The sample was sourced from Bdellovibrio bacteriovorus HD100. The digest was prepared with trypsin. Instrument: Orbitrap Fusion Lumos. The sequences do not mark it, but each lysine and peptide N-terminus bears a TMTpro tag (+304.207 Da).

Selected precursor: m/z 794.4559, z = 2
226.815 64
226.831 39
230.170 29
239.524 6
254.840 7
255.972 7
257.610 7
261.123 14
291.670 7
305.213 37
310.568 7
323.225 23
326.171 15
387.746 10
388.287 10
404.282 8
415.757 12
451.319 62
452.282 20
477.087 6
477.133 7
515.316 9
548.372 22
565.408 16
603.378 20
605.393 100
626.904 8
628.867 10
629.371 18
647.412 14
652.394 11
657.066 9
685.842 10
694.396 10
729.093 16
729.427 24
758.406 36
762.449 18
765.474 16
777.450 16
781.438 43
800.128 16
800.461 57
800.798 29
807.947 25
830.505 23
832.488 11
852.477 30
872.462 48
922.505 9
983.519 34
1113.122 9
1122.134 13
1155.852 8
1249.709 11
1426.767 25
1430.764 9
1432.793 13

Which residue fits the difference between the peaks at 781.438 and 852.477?
The interval measures 71.039 and matches alanine (A), residue mass 71.037.

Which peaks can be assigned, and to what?
305.21 whole tag; 451.32 y1; 452.28 b1; 605.39 y3; 781.44 b4; 852.48 b5; 922.51 y6; 983.52 b6

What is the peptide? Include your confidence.
FTLDAMPGK
P(correct): 0.95

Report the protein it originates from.
Flagellar biosynthesis protein FlhA (flhA, Q6MI51), residues 153 to 161.